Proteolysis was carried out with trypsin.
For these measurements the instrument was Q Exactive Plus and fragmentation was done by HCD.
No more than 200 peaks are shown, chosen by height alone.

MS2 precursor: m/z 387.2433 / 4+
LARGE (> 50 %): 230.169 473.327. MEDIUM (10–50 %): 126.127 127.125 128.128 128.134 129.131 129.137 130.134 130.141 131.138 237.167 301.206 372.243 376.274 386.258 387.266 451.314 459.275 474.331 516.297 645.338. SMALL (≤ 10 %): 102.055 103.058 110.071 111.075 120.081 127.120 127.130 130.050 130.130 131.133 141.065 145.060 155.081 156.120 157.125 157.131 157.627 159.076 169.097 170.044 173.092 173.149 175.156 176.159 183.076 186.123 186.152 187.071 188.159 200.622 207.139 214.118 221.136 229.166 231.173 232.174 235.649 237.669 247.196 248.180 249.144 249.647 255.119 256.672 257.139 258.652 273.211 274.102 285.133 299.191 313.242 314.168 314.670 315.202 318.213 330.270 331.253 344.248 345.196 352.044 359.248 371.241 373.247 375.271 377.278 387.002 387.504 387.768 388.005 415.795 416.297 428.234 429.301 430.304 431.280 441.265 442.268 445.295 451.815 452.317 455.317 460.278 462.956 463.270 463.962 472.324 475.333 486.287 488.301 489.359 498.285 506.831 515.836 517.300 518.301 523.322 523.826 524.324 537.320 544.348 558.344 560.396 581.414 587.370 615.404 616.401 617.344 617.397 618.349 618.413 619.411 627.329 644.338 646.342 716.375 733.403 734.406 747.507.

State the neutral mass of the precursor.
1544.944 Da, obtained as 4 × (m/z − 1.00728).

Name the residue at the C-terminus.
It is lysine (K).

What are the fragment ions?
102.06 -> Imm-E; 103.06 -> Imm-E iso1; 126.13 -> reporter ion; 127.12 -> reporter ion; 127.13 -> reporter ion; 127.13 -> reporter ion; 128.13 -> reporter ion; 128.13 -> reporter ion; 129.13 -> reporter ion; 129.14 -> reporter ion; 130.13 -> reporter ion; 130.13 -> reporter ion; 130.14 -> reporter ion; 131.13 -> reporter ion; 131.14 -> reporter ion; 141.07 -> int. AS-H2O; 145.06 -> int. SG; 159.08 -> int. AS; 187.07 -> int. GE; 230.17 -> whole tag; 231.17 -> whole tag iso1; 232.17 -> whole tag iso2; 237.17 -> y2++; 237.67 -> y2++ iso1; 273.21 -> a1; 274.10 -> int. SGE; 301.21 -> b1; 344.25 -> a2; 359.25 -> y1-NH3; 372.24 -> b2; 373.25 -> b2 iso1; 376.27 -> y1; 377.28 -> y1 iso1; 415.80 -> y3++; 416.30 -> y3++ iso1; 429.30 -> int. AK(+229.16); 430.30 -> int. AK(+229.16) iso1; 431.28 -> a3; 441.27 -> b3-H2O; 442.27 -> b3-H2O iso1; 451.31 -> y4++; 451.82 -> y4++ iso1; 452.32 -> y4++ iso2; 455.32 -> y2-H2O; 459.28 -> b3; 460.28 -> b3 iso1; 473.33 -> y2; 474.33 -> y2 iso1; 475.33 -> y2 iso2; 488.30 -> a4; 498.29 -> b4-H2O; 506.83 -> y5-H2O++; 515.84 -> y5++; 516.30 -> b4; 517.30 -> b4 iso1; 518.30 -> b4 iso2; 537.32 -> b7++; 544.35 -> y6++; 558.34 -> int. EAK(+229.16); 617.34 -> a5; 618.35 -> a5 iso1; 627.33 -> b5-H2O; 645.34 -> b5; 646.34 -> b5 iso1; 716.38 -> b6

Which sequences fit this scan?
{"(+229.16)-AASGEAK(+229.16)PK(+229.16)": "99%"}

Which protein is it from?
Histone H1.4 (H1-4, P43274), residues 111 to 119 (shared; other genes: 3).

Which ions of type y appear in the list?
y1, y2, y3, y4, y5 and y6.

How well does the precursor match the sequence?
Error in ppm: -3.5 (calculated m/z 387.2446).

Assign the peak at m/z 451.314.
m/z 451.314 is due to y4++, that is, the last 4 residues (AKPK), charge 2+.